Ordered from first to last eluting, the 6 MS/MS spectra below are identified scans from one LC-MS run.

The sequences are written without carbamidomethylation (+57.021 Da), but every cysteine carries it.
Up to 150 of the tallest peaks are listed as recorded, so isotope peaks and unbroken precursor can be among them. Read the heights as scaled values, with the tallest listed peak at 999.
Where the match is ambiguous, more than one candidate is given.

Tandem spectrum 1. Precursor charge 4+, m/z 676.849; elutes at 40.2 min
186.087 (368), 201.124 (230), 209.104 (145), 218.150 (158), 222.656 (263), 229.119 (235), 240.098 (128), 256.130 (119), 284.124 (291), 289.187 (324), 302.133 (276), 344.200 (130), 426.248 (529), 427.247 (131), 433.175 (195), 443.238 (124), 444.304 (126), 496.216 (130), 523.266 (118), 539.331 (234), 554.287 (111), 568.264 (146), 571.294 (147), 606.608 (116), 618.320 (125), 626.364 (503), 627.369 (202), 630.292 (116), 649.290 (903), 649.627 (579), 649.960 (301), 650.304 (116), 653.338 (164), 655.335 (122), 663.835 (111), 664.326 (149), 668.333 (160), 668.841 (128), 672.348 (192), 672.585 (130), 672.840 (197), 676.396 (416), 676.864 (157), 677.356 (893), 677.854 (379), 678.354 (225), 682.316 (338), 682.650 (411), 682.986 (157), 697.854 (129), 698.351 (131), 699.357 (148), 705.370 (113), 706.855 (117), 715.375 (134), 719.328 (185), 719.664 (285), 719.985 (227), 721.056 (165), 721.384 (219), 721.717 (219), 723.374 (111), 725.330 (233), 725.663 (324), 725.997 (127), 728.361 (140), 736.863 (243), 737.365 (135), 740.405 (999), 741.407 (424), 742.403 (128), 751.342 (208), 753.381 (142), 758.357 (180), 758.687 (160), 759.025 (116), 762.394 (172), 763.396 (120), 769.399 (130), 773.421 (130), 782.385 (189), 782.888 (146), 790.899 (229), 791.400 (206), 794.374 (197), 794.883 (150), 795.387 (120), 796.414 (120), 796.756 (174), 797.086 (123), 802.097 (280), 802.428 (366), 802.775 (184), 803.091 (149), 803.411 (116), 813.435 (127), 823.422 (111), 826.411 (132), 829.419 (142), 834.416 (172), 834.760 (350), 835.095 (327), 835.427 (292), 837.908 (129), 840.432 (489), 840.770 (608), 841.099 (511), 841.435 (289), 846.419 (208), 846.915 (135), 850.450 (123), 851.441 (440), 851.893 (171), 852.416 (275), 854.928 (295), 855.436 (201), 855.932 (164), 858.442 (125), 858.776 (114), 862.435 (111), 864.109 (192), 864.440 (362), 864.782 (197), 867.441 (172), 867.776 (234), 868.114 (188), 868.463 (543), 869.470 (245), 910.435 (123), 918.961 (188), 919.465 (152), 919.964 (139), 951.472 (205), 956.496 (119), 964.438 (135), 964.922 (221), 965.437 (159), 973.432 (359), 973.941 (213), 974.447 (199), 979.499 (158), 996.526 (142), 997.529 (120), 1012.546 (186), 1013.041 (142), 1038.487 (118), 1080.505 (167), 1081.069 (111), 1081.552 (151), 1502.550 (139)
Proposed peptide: NADSGVHLNRLQFQQQQNSIHAAK (confidence 0.99)
Interpreted peaks:
b2+ 186.087
y2-NH3+ 201.124
int(HA) 209.104
y2+ 218.150
y3+ 289.187
y4+ 426.248
y4+ M+1 427.247
y5+ 539.331
y10-NH3++ 554.287
y11-NH3++ 618.320
y6+ 626.364
y6+ M+1 627.369
b12++ 653.338
precursor-H2O++++ 672.348
precursor-NH3++++ 672.585
precursor-NH3++++ M+1 672.840
y18+++ 721.056
y7-NH3+ 723.374
y7+ 740.405
y7+ M+1 741.407
b14-NH3++ 782.385
b14-NH3++ M+1 782.888
b14++ 790.899
b14++ M+1 791.400
b8+ 794.374
y21+++ 802.097
y21+++ M+1 802.428
y22+++ 840.432
y22+++ M+1 840.770
y22+++ M+2 841.099
y22+++ M+3 841.435
b15-NH3++ 846.419
b15-NH3++ M+1 846.915
y8-H2O+ 850.450
y8-NH3+ 851.441
b15++ 854.928
b15++ M+1 855.436
b15++ M+2 855.932
y23+++ 864.109
y23+++ M+1 864.440
y23+++ M+2 864.782
y8+ 868.463
y8+ M+1 869.470
b16-NH3++ 910.435
b16++ 918.961
b16++ M+1 919.465
b16++ M+2 919.964
y9-NH3+ 979.499
y9+ 996.526
y9+ M+1 997.529
y17++ 1012.546
y17++ M+1 1013.041
y18++ 1081.069

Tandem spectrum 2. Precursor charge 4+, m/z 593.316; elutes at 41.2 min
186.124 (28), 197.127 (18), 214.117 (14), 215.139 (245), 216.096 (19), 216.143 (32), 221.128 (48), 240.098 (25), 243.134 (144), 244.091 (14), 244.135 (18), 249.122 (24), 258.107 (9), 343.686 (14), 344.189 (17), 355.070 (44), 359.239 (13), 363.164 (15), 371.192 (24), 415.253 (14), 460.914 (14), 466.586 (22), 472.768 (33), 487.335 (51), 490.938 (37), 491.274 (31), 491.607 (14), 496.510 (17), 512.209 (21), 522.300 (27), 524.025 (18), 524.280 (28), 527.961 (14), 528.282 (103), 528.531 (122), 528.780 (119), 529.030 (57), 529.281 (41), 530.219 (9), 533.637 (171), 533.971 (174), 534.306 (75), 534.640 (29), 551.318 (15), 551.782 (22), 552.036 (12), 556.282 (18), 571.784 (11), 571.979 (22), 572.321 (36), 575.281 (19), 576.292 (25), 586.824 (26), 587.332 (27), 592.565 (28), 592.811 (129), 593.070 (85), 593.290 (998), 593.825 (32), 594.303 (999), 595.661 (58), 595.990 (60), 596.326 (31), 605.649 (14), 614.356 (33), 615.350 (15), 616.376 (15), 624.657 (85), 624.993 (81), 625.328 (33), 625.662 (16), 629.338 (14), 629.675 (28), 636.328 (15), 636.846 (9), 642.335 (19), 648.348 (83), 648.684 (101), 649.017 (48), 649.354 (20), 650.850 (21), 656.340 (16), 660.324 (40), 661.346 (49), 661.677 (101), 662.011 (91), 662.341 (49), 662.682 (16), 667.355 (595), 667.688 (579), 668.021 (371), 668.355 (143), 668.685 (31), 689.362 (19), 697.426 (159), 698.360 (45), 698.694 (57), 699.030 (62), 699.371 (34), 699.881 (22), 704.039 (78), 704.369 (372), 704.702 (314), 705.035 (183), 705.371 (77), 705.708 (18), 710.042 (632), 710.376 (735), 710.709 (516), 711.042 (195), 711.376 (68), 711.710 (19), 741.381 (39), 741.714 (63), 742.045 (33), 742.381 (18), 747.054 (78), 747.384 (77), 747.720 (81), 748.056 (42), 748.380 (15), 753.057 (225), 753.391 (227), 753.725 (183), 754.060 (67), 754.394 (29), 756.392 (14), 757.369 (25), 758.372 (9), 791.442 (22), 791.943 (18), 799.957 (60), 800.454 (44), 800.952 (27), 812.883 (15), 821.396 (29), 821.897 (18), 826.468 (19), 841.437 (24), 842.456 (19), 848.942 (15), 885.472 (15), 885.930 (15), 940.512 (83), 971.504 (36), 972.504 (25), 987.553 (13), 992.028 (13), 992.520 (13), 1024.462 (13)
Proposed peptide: LEQGGTADGLRERELEEIRAK (confidence 0.99)
Interpreted peaks:
a2+ 215.139
int(GGT) 216.096
a2+ M+1 216.143
int(EQ-H2O) 240.098
b2+ 243.134
int(ADG) 244.091
b2+ M+1 244.135
int(EQ) 258.107
b3+ 371.192
y4+ 487.335
y13+++ 533.637
y13+++ M+1 533.971
y13+++ M+2 534.306
y13+++ M+3 534.640
y14+++ 571.979
y15+++ 595.661
y15+++ M+1 595.990
y15+++ M+2 596.326
y5+ 616.376
y16+++ 629.338
y16+++ M+1 629.675
y10++ 636.846
y17+++ 648.348
y17+++ M+1 648.684
y17+++ M+2 649.017
y17+++ M+3 649.354
y18+++ 667.355
y18+++ M+1 667.688
y18+++ M+2 668.021
y18+++ M+3 668.355
y19+++ 710.042
y19+++ M+1 710.376
y19+++ M+2 710.709
y19+++ M+3 711.042
y20+++ 753.057
y20+++ M+1 753.391
y20+++ M+2 753.725
y20+++ M+3 754.060
y13-NH3++ 791.442
y13-NH3++ M+1 791.943
y13++ 799.957
y13++ M+1 800.454
y13++ M+2 800.952
y8+ 987.553

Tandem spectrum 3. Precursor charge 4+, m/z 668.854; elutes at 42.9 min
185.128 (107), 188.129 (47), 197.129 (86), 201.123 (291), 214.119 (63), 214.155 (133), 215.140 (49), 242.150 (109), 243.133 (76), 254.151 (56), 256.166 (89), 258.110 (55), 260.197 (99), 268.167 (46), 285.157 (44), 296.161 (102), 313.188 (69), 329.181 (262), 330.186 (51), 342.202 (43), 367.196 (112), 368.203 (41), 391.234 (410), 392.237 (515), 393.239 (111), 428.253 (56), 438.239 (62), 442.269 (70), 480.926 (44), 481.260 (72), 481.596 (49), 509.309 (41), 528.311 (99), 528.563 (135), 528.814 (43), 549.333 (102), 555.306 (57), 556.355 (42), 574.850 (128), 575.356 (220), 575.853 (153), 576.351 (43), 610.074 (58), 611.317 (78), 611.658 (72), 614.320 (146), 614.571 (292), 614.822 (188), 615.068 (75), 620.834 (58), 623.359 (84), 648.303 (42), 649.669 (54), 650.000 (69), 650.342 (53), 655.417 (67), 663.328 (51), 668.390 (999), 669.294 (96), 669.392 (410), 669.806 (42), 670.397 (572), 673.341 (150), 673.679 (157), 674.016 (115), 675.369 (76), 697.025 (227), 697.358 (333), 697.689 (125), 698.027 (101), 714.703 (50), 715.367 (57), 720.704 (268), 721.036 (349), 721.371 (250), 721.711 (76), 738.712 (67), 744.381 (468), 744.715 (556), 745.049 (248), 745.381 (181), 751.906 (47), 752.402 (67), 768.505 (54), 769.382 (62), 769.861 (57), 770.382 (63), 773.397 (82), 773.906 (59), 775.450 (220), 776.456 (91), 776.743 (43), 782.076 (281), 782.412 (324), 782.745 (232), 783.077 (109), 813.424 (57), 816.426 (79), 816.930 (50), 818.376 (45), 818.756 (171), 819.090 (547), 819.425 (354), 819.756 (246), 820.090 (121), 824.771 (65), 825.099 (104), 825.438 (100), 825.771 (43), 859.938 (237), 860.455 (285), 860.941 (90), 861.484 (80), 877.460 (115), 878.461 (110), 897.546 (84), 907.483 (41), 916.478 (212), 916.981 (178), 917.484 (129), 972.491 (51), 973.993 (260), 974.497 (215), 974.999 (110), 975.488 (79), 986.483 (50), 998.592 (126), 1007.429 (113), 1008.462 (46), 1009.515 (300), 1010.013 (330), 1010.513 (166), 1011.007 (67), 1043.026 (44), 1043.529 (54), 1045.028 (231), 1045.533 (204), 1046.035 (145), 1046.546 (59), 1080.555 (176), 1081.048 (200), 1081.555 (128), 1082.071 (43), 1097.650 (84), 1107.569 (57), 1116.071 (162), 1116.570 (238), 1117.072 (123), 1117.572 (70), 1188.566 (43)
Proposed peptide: SLQLAAAADLSENKREDGSAKQELK (confidence 0.99)
Interpreted peaks:
b2+ 201.123
int(AAA) 214.119
int(LAA) 256.166
int(AAD) 258.110
y2+ 260.197
int(AAAA) 285.157
int(QLA) 313.188
b3+ 329.181
b3+ M+1 330.186
b4+ 442.269
y16+++ 611.317
y16+++ M+1 611.658
y17+++ 649.669
y17+++ M+1 650.000
y18+++ 673.341
y18+++ M+1 673.679
y18+++ M+2 674.016
y19+++ 697.025
y19+++ M+1 697.358
y19+++ M+2 697.689
y19+++ M+3 698.027
y20+++ 720.704
y20+++ M+1 721.036
y20+++ M+2 721.371
y20+++ M+3 721.711
y21+++ 744.381
y21+++ M+1 744.715
y21+++ M+2 745.049
y21+++ M+3 745.381
y13++ 751.906
y13++ M+1 752.402
y22+++ 782.076
y22+++ M+1 782.412
y22+++ M+2 782.745
y22+++ M+3 783.077
y14++ 816.426
y14++ M+1 816.930
y23+++ 824.771
y23+++ M+1 825.099
y23+++ M+2 825.438
y23+++ M+3 825.771
y15++ 859.938
y16-H2O++ 907.483
y16++ 916.478
y16++ M+1 916.981
y16++ M+2 917.484
y17++ 973.993
y17++ M+1 974.497
y17++ M+2 974.999
y18++ 1009.515
y18++ M+1 1010.013
y18++ M+2 1010.513
y18++ M+3 1011.007
y19++ 1045.028
y19++ M+1 1045.533
y19++ M+2 1046.035
y19++ M+3 1046.546
y20++ 1080.555
y20++ M+1 1081.048
y20++ M+2 1081.555
y21-NH3++ 1107.569
y21++ 1116.071
y21++ M+1 1116.570
y21++ M+2 1117.072
y21++ M+3 1117.572

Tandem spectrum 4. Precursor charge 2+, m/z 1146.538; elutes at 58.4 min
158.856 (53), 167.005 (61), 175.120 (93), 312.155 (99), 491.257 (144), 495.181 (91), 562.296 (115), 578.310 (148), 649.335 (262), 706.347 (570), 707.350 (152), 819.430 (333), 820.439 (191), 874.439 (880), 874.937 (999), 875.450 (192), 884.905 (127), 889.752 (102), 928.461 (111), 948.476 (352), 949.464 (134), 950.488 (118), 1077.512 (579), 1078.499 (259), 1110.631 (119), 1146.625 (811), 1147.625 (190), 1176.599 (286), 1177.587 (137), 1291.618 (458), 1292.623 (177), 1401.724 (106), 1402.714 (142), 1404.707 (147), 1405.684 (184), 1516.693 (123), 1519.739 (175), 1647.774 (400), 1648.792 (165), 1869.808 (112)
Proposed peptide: ESLANEQDLDVEELGSAGTSAR at M+1 (confidence 0.90)
Interpreted peaks:
y1+ 175.120
b3-H2O+ 312.155
y5+ 491.257
y6+ 562.296
y7+ 649.335
y8+ 706.347
y8+ M+1 707.350
y9+ 819.430
y9+ M+1 820.439
y10+ 948.476
y11+ 1077.512
y12+ 1176.599
y13+ 1291.618
y13+ M+1 1292.623
y14+ 1404.707
y15+ 1519.739
y16+ 1647.774

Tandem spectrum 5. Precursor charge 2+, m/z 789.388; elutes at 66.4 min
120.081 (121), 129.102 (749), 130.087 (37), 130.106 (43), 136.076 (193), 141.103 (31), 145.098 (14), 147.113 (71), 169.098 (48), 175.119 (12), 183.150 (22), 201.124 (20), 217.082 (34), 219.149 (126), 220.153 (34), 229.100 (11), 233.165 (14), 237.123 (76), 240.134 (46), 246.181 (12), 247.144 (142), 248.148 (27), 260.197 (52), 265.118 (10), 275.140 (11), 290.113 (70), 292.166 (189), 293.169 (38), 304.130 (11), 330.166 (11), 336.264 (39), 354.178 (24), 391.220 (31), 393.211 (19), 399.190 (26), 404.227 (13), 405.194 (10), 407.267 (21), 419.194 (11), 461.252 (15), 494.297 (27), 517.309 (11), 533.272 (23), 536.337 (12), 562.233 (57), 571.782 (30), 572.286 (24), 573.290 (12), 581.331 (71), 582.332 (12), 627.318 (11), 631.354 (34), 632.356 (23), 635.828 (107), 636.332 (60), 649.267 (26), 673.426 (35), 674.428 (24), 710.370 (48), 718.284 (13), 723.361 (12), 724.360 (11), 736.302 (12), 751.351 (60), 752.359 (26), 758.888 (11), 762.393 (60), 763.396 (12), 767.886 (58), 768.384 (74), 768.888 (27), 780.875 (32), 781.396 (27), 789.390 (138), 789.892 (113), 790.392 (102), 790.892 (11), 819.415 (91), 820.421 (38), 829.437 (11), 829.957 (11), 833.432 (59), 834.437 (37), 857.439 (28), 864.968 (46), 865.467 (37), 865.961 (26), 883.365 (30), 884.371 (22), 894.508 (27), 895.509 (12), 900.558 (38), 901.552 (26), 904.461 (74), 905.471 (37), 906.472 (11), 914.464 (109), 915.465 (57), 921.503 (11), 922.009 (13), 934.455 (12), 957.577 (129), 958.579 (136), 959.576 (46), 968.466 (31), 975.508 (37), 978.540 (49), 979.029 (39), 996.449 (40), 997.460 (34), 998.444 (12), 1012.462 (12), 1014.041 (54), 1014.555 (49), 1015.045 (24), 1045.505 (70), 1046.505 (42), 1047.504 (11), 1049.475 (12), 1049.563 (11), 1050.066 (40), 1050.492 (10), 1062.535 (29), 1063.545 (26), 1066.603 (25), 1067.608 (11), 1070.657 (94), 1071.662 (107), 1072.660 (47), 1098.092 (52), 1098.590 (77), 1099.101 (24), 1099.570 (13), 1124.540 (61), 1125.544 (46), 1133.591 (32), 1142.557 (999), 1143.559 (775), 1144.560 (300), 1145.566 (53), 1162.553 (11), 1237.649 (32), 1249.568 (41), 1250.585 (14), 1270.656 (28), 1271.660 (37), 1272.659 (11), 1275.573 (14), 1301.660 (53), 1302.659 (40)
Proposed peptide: [Carbamyl]-TYKPMGFESSFLK (confidence 0.99)
Interpreted peaks:
imm(F) 120.081
y1-H2O+ 129.102
y1-NH3+ 130.087
y1-H2O+ M+1 130.106
imm(Y) 136.076
y1+ 147.113
y2+ 260.197
b2-H2O+ 290.113
y3+ 407.267
b3-NH3+ 419.194
y4+ 494.297
b4+ 533.272
int(PMGFE) 562.233
y10++ 571.782
y10++ M+1 572.286
y5+ 581.331
y5+ M+1 582.332
y11-NH3++ 627.318
y11++ 635.828
y11++ M+1 636.332
int(PMGFES) 649.267
y6+ 710.370
precursor-NH3++ 780.875
precursor++ 789.390
precursor++ M+1 789.892
precursor++ M+2 790.392
precursor++ M+3 790.892
y7+ 857.439
y8+ 914.464
y8+ M+1 915.465
y9+ 1045.505
y9+ M+1 1046.505
y9+ M+2 1047.504
y10-H2O+ 1124.540
y10-H2O+ M+1 1125.544
y10+ 1142.557
y10+ M+1 1143.559
y10+ M+2 1144.560
y10+ M+3 1145.566
y11+ 1270.656
y11+ M+1 1271.660
y11+ M+2 1272.659
Likely co-fragmented peptide: TAPAANLASRIPAASAAAMNLASAR, 3+, precursor 789.76. Ions: y1+ 175.119, y4+ 404.227, y5+ 517.309, y6+ 631.354, y7+ 762.393, y8+ 833.432, y10+ 975.508, y11+ 1062.535, b11+ 1066.603, y14+ 1301.660

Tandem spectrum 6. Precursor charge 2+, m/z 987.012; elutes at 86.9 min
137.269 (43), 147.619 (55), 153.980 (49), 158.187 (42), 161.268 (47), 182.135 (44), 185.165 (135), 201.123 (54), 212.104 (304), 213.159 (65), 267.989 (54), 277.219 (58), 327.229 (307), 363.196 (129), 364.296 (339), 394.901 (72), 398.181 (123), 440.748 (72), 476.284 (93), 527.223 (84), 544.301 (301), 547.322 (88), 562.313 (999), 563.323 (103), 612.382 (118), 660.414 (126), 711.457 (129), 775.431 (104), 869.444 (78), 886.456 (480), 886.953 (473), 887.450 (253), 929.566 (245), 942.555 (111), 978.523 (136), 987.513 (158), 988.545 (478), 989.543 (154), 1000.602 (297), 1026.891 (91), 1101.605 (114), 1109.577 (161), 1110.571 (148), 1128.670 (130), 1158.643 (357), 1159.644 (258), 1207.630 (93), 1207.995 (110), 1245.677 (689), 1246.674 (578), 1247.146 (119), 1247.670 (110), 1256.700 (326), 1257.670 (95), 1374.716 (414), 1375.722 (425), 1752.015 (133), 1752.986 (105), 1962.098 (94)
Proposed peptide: ISPNWESGINVDLAISTR at M+1 (confidence 0.90)
Interpreted peaks:
b2+ 201.123
y3+ 363.196
int(PNW) 398.181
y4+ 476.284
int(PNWE) 527.223
y5+ 547.322
y6+ 660.414
y7+ 775.431
y16++ 886.456
y16++ M+1 886.953
y16++ M+2 887.450
y10+ 1101.605
y11+ 1158.643
y11+ M+1 1159.644
y12+ 1245.677
y12+ M+1 1246.674
y12+ M+2 1247.670
y13+ 1374.716
y13+ M+1 1375.722

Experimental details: Material from Homo sapiens was analysed. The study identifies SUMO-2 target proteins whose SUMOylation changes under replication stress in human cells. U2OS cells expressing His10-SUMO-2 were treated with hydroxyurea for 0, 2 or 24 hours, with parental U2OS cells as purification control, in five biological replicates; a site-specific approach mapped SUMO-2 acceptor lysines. Enzymatic digestion was performed using trypsin. These are HCD spectra.